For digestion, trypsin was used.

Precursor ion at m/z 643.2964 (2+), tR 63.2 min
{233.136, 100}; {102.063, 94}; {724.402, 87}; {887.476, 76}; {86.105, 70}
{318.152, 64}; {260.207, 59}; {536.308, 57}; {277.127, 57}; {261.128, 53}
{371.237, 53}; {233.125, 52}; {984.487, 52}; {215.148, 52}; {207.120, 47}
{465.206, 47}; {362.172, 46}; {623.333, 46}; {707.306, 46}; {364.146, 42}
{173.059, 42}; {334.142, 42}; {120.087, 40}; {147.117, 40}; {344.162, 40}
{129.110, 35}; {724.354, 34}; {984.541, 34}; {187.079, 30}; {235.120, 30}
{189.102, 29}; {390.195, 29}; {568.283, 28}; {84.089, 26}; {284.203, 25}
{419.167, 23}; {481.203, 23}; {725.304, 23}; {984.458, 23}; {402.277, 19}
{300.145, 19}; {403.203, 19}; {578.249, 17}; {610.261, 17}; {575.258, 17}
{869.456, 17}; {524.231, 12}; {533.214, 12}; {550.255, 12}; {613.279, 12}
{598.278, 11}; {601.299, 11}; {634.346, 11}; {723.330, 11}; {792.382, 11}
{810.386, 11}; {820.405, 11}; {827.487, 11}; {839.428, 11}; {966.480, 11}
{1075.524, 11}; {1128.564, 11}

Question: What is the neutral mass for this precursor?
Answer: (m/z − 1.00728) × 2 = 1284.578 Da.

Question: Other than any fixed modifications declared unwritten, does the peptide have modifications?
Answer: No, nothing to report.

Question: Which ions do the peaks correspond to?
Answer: y_1 +K at 147.117, y_2 +L at 260.207, y_4 +FE at 536.308, y_5 +S at 623.333, y_6 +T at 724.402, y_7 +Y at 887.476, y_8 +P at 984.487, b_2 +DG at 173.059, y_3-H2O at 371.237, y_7-H2O at 869.456, y_8-H2O at 966.480, int TSFE at 465.206

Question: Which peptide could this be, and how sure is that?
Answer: DGEPYTSFELK
ID confidence: 0.99

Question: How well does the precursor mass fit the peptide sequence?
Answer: Calc. m/z 643.3010, error -7.1 ppm.

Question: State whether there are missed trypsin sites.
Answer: Missed sites: 0.